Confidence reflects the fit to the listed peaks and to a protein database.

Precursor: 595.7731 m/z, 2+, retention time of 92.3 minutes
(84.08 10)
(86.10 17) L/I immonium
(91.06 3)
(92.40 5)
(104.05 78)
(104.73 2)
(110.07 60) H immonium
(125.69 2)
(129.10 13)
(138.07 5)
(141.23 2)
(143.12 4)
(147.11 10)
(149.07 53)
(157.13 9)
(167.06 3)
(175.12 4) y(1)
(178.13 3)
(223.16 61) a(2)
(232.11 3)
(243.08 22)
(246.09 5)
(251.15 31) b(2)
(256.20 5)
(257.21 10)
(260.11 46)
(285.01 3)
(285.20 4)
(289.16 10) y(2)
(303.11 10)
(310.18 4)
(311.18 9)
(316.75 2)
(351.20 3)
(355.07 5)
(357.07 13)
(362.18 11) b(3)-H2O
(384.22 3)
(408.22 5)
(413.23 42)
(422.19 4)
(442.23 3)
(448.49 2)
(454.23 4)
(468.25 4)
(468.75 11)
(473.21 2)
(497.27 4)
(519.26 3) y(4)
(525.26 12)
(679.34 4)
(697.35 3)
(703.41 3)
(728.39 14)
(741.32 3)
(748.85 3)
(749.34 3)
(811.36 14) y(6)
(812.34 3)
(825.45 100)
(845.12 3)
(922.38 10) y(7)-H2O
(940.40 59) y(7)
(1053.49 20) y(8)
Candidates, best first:
* HIEYETENR (99%)
Mods: none
Calculated monoisotopic mass: 1189.5364 Da
Error: -4.0 ppm
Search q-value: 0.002
Measured neutral mass: 1189.532 Da
Termini: one end was not made by the enzyme

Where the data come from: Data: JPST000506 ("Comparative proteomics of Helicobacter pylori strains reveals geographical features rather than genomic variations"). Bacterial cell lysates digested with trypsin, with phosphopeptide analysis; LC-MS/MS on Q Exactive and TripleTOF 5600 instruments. Enzyme used for proteolysis: trypsin.